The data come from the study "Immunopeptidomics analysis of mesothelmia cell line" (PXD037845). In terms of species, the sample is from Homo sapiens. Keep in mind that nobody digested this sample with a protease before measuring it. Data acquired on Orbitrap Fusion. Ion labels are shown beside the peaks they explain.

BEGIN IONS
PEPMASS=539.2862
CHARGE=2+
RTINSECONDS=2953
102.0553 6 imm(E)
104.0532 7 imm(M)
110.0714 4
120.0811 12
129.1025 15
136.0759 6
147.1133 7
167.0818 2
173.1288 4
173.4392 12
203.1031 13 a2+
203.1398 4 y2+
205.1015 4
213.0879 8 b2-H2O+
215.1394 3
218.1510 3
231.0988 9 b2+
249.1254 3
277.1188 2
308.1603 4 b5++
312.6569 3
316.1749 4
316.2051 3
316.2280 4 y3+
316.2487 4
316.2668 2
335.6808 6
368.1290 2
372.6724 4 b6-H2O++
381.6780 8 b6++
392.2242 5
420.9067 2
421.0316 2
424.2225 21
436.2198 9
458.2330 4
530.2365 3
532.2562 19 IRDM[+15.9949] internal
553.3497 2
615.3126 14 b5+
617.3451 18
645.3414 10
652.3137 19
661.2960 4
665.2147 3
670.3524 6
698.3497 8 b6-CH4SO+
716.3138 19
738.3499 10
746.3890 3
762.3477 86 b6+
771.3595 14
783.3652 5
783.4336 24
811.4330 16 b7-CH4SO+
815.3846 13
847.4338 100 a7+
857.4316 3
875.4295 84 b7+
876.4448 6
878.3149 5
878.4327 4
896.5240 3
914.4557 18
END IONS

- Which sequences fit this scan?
  1. TEIRDM[+15.9949]LLA (prob. 0.95)

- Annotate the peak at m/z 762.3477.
  m/z: 762.3477 | Ion: b6+ | Description: the first 6 residues (TEIRDM), charge 1+

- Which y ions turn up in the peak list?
  y2 and y3.

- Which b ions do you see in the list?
  b2, b5, b6 and b7.

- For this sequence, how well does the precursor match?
  From the calculated m/z, 539.2841, an error of +3.9 ppm follows.